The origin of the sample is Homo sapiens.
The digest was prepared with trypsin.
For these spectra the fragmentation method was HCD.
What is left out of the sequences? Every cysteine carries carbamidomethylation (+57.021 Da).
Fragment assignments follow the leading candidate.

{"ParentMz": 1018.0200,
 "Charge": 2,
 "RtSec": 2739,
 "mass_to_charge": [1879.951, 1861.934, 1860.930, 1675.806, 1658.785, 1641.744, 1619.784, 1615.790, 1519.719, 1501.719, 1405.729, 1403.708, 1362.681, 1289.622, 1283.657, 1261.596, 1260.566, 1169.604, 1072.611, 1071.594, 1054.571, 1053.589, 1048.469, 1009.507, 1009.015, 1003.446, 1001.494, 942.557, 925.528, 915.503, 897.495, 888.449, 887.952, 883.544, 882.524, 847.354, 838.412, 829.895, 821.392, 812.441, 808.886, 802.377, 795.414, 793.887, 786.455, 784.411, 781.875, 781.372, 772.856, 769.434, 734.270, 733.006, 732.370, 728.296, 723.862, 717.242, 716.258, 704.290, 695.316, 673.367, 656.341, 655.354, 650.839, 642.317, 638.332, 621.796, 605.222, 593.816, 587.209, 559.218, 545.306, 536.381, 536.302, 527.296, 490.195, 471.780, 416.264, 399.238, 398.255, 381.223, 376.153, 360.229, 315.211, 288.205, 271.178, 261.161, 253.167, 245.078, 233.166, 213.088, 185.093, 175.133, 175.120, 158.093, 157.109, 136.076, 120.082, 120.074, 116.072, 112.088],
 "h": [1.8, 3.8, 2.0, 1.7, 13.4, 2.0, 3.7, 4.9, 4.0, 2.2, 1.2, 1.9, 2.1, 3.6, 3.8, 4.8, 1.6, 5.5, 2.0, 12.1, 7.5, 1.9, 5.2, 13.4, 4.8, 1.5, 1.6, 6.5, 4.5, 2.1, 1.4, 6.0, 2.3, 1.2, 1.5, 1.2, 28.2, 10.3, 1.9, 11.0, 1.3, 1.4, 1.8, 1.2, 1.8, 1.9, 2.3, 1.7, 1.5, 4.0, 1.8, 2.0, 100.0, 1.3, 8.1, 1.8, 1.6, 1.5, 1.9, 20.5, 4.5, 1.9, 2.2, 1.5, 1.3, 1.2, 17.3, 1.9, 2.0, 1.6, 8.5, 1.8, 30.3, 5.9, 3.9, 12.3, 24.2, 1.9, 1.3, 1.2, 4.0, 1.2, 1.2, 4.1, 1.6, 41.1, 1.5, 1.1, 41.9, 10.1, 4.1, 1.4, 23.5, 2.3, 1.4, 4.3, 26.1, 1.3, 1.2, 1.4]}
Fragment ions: y1 +R 175.120; y2 +L 288.205; y3 +Q 416.264; y4 +E 545.306; y5 +Q 673.367; y7 +IR 942.557; y8 +E 1071.594; y8++ 536.302; y9++ +D 593.816; y10++ +N 650.839; y11++ +Y 732.370; y13 +PD 1675.806; y13++ 838.412; y14++ +V 887.952; b2 +FL 261.161; b3 +V 360.229; b11 1362.681; b13 +QE 1619.784; b15 +QL 1860.930; y1-H2O 157.109; y1-NH3 158.093; y2-NH3 271.178; y3-H2O 398.255; y3-NH3 399.238; y4-H2O 527.296; y5-H2O 655.354; y5-NH3 656.341; y6-NH3 812.441; y7-NH3 925.528; y8-H2O 1053.589; y8-NH3 1054.571; y9-NH3 1169.604; y10-NH3 1283.657; y10-NH3++ 642.317; y11-NH3++ 723.862; y12-NH3++ 781.372; y13-NH3 1658.785; y13-NH3++ 829.895; a2 233.166; p-H2O++ 1009.015; p-NH3++ 1009.507; PD-CO internal 185.093; PD internal 213.088; DE internal 245.078; PDY internal 376.153; PDYN internal 490.195; PDYND internal 605.222; PDYNDE internal 734.270; imm. R-NH3 112.088; imm. F 120.082; imm. Y 136.076; y12-NH3++ isotope 781.875; b15 isotope 1861.934
Possible sequences:
#1 FLVPDYNDEIRQEQLR	very strong
Modifications: none
Precursor mass error: +4.1 ppm
Source protein: KH domain-containing, RNA-binding, signal transduction-associated protein 2 (KHDRBS2, Q5VWX1)
Position in protein: 158-173
Taxon: Homo sapiens
Observed mass: 2034.025 Da
Stretches of unproven order: F1-L2, P4-D5, I10-R11